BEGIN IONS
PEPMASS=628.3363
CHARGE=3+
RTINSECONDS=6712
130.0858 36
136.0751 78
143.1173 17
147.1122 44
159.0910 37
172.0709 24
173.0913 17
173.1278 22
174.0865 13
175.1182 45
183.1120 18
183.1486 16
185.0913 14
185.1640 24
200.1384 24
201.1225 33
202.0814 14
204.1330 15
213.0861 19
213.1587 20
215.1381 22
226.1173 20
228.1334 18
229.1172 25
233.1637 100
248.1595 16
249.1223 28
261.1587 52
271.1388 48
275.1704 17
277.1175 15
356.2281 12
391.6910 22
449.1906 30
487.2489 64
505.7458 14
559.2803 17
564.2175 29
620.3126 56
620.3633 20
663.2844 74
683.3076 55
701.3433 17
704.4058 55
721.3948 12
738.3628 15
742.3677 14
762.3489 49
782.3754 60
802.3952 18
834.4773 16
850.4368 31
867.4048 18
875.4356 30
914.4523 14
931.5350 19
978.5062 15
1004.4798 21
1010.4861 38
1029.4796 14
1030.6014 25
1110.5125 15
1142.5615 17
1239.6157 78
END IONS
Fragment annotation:
* 130.0858 = y1-NH3
* 147.1122 = y1
* 233.1637 = a2
* 248.1595 = y2
* 261.1587 = b2
* 271.1388 = int. VGN
* 620.3126 = y11²⁺
* 742.3677 = y6
* 914.4523 = y8
* 1029.4796 = y9
* 1142.5615 = y10
* 1239.6157 = y11
Matches:
- LFVGNLPLDATHDELTK	99%
Chemical formula: C85H135N21O27; Calculated mass: 1881.9836 Da; Mass error: +1.8 ppm; Matched intensity: 26%; Bond coverage: 8 of 16; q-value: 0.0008; Protein: RNA-binding protein 14 (LOC115594122, A0A671VI61); Taxon: Sparus aurata; Residues the ladder does not order: L1-F2, V3-L6, A10-T11, H12-L15
Probable second peptide in the scan: NRDPAEVVELVVDNC[+57.0215]R (3+, m/z 628.98): y1 175.1182, y3 449.1906, y4 564.2175, y5 663.2844, b6 683.3076, y6 762.3489, b7 782.3754, y7 875.4356, y8 1004.4798, b9 1010.4861

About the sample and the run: Organism: Sparus aurata. Sample conditions: material: skin mucus; treatment: hypoxia. Proteins were digested with trypsin. MS/MS acquired on Q Exactive.